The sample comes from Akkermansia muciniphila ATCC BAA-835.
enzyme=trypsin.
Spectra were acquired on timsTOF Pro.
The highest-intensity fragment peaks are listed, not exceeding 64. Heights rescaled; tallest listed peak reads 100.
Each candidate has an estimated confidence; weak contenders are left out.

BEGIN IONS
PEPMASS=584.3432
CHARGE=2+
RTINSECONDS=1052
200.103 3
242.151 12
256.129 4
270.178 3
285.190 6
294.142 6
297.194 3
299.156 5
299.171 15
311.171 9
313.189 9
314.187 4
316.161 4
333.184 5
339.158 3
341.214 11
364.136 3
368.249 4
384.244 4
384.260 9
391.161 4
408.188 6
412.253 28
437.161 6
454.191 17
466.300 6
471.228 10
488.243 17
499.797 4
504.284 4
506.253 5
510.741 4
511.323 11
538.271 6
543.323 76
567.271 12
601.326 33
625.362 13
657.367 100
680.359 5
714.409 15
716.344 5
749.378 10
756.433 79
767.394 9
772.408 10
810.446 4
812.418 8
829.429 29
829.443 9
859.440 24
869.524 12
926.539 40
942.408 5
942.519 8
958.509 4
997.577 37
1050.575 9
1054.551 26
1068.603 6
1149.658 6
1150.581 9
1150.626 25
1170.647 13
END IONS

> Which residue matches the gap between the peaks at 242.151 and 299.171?
Between the peaks lies a gap of 57.020, matching glycine (G), for which the residue mass is 57.021.

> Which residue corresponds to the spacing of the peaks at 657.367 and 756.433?
They sit 99.066 apart, and that matches valine (V) (residue mass 99.068).

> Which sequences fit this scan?
VAAGLVNPLTGR (99%)

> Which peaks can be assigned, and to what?
200.103 AAG internal, 242.151 b3, 270.178 GLV internal, 299.171 b4, 311.171 VNP internal, 313.189 AAGL internal, 316.161 y3-NH3, 333.184 y3, 384.260 a5, 412.253 b5, 511.323 b6, 543.323 y5, 625.362 b7, 657.367 y6, 756.433 y7, 869.524 y8, 926.539 y9, 997.577 y10, 1068.603 y11

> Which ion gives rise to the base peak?
m/z 657.367 is labelled y6, which refers to the last 6 residues (NPLTGR), charge 1+.

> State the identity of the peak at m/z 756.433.
You are looking at y7 at m/z 756.433, which corresponds to the last 7 residues (VNPLTGR), charge 1+.

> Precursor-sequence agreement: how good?
The expected m/z is 584.3459, making the error -4.5 ppm.

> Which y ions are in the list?
y3, y5, y6, y7, y8, y9, y10 and y11.